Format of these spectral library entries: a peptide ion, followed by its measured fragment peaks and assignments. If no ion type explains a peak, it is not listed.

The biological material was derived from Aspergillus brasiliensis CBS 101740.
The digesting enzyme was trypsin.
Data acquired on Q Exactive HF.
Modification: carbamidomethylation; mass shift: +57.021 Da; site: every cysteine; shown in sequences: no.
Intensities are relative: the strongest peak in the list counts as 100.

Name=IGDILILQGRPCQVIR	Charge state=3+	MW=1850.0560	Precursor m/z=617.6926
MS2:
171.113  12 "b2",
175.119  27 "y1",
199.180  17 "int. IL-CO",
227.175  15 "int. IL",
258.144  8 "a3",
286.139  54 "b3",
371.227  16 "a4",
399.223  19 "b4",
493.271  11 "y8 2+",
512.306  14 "b5",
557.299  13 "y9 2+",
613.842  47 "y10 2+",
670.385  66 "y11 2+",
726.928  100 "y12 2+",
772.410  18 "y6",
783.471  37 "y13 2+",
840.981  32 "y14 2+",
869.495  90 "y15 2+",
968.505  8 "y8-NH3",
1096.564  6 "y9-NH3"
END
P(correct): 0.99